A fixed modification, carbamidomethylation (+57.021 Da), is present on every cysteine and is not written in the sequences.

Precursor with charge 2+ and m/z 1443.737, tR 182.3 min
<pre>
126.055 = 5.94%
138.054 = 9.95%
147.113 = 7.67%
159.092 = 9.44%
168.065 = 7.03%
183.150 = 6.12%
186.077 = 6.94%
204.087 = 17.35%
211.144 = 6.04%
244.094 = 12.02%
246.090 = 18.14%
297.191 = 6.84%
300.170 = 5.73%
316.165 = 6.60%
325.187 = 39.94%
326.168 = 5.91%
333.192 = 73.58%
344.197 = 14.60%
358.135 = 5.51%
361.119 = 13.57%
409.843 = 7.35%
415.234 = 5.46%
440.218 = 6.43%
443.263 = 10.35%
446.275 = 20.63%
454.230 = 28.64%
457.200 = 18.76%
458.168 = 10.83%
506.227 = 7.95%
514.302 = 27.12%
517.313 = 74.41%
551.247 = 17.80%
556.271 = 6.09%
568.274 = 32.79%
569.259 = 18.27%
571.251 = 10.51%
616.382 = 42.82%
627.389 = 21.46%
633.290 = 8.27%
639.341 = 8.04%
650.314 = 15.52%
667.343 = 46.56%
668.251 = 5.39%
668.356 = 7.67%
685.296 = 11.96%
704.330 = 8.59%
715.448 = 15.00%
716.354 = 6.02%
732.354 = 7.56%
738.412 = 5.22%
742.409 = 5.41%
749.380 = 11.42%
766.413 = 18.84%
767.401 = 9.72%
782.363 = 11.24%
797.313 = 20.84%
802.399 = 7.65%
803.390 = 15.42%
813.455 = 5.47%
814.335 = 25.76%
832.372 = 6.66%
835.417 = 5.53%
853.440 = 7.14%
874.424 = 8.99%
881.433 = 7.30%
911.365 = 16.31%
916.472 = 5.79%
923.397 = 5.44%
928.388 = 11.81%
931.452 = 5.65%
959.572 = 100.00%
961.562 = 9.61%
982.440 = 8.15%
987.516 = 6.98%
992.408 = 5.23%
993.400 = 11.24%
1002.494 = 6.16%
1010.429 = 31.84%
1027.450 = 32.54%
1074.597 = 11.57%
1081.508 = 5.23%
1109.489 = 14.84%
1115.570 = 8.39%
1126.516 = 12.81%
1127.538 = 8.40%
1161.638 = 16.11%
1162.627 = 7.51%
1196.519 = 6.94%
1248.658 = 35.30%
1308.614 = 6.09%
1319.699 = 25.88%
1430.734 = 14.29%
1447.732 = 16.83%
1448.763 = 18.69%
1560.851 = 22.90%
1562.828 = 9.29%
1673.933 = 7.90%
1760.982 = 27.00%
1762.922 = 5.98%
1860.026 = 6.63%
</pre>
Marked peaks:
  147.11 y1 +K
  333.19 y2 +W
  446.28 y3 +I
  517.31 y4 +A
  616.38 y5 +V
  715.45 y6 +V
  959.57 y8 +PF
  1074.60 y9 +D
  1161.64 y10 +S
  1248.66 y11 +S
  1319.70 y12 +A
  1560.85 y14 +LQ
  1673.93 y15 +L
  1860.03 y17 +VS
  246.09 b2 +NM
  361.12 b3 +D
  458.17 b4 +P
  571.25 b5 +L
  685.30 b6 +N
  814.34 b7 +E
  928.39 b8 +N
  1027.45 b9 +V
  1126.52 b10 +V
  316.17 y2-NH3
  1430.73 y13-NH3
  797.31 b7-NH3
  911.37 b8-NH3
  1010.43 b9-NH3
  1109.49 b10-NH3
  1196.52 b11-NH3
  1308.61 b12-H2O
  183.15 int. PL-CO
  211.14 int. PL
  244.09 int. NE
  300.17 int. IW
  325.19 int. PLN
  326.17 int. DPL
  344.20 int. PFV
  358.14 int. NEN
  443.26 int. PFVV
  454.23 int. PLNE
  457.20 int. NENV
  514.30 int. PFVVA
  568.27 int. PLNEN
  627.39 int. PFVVAI
  667.34 int. PLNENV
  159.09 imm W
Putative IDs: {"NMDPLNENVVSLLQASSDPFVVAIWK": "99%"}
Modified residues: none
Molecular formula: C130H204N32O40S
Matched intensity: 68%
Cleavages seen: 22 of 25
Observed mass: 2885.459 Da

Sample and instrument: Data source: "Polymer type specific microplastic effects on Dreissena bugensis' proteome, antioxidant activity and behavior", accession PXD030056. This one is from Dreissena rostriformis bugensis. The sample: material: digestive gland. Digestion: trypsin. The spectra were recorded on Q Exactive HF-X.